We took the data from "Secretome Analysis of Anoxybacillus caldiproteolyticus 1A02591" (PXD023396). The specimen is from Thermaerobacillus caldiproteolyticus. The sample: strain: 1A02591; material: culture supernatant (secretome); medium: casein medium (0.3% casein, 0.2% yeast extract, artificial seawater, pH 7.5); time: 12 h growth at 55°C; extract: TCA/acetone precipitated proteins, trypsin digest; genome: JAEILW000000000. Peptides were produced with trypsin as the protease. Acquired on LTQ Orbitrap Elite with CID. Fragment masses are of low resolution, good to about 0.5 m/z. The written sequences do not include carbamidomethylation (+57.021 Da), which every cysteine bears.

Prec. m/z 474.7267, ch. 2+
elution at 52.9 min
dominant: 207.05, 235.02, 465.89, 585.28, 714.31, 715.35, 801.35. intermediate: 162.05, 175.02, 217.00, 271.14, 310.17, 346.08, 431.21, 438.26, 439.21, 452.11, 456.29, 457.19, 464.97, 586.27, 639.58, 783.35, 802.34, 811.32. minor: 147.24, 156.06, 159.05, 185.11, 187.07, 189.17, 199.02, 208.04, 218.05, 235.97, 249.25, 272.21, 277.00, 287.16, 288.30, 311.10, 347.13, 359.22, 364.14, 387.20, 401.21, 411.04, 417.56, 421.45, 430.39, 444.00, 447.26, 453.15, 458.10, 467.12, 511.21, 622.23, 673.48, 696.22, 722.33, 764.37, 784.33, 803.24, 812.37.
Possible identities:
- FSEFQYK (confident, 99%)
Modifications: none; Formula: C46H61N9O13; Error: -0.0 ppm; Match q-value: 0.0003; Source protein: M3 family oligoendopeptidase (HNR31_001020, A0A7V9Z563); Taxon: Thermaerobacillus caldiproteolyticus; Order not shown by the fragments: none
Ion assignments:
ion	m/z
y1	147.24
a2	207.05
b2-H2O	217.00
b2	235.02
y2	310.17
b3-H2O	346.08
b3	364.14
y6 2+	401.21
y3	438.26
precursor-H2O 2+	465.89
b4	511.21
y4	585.28
y4 iso1	586.27
b5-NH3	622.23
y5-H2O	696.22
y5	714.31
y5 iso1	715.35
y6-H2O	783.35
y6	801.35
b6	802.34
b6 iso1	803.24